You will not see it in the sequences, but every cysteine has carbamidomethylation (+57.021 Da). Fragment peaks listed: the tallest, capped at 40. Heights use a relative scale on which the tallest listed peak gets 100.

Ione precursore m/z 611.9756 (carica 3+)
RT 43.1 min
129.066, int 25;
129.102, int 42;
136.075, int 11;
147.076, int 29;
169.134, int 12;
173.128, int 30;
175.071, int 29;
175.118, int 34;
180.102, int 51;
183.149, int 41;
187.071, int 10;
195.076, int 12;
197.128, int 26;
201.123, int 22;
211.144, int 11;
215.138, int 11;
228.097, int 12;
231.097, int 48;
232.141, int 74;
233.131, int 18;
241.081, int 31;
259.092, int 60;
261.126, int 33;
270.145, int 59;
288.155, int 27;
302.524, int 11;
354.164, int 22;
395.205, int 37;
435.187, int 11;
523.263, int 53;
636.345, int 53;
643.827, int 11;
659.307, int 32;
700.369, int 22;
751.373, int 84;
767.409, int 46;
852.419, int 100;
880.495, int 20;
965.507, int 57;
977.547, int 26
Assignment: SSLM(ox)LLSDGVRPSNEGR (confidence 90%)
Mods: oxidation on M4
Chemical formula: C74H128N24O28S
Bond coverage: 7 of 16
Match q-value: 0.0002
From protein: Alanine--tRNA ligase (alaS, A0AAD3X4U3)
Location: 287-303
Neutral mass: 1832.905 Da
Annotated peaks:
129.066, int 25 "unassigned";
129.102, int 42 "unassigned";
136.075, int 11 "unassigned";
147.076, int 29 "a2+";
169.134, int 12 "unassigned";
173.128, int 30 "unassigned";
175.071, int 29 "b2+";
175.118, int 34 "y1+";
180.102, int 51 "unassigned";
183.149, int 41 "unassigned";
187.071, int 10 "unassigned";
195.076, int 12 "unassigned";
197.128, int 26 "unassigned";
201.123, int 22 "unassigned";
211.144, int 11 "unassigned";
215.138, int 11 "unassigned";
228.097, int 12 "unassigned";
231.097, int 48 "unassigned";
232.141, int 74 "y2+";
233.131, int 18 "unassigned";
241.081, int 31 "unassigned";
259.092, int 60 "unassigned";
261.126, int 33 "unassigned";
270.145, int 59 "b3-H2O+";
288.155, int 27 "b3+";
302.524, int 11 "unassigned";
354.164, int 22 "unassigned";
395.205, int 37 "unassigned";
435.187, int 11 "b4+";
523.263, int 53 "unassigned";
636.345, int 53 "unassigned";
643.827, int 11 "y12++";
659.307, int 32 "y6+";
700.369, int 22 "y13++";
751.373, int 84 "unassigned";
767.409, int 46 "unassigned";
852.419, int 100 "unassigned";
880.495, int 20 "unassigned";
965.507, int 57 "unassigned";
977.547, int 26 "unassigned"

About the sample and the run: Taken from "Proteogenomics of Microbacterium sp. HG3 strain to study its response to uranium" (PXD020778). The biological material was derived from Microbacterium sp. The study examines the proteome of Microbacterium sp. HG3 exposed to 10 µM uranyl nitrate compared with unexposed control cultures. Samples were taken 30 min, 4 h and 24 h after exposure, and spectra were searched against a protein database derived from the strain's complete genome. Experimental condition: strain: HG3. Protease for the digest: trypsin. Measurements were performed with Q Exactive HF as the instrument.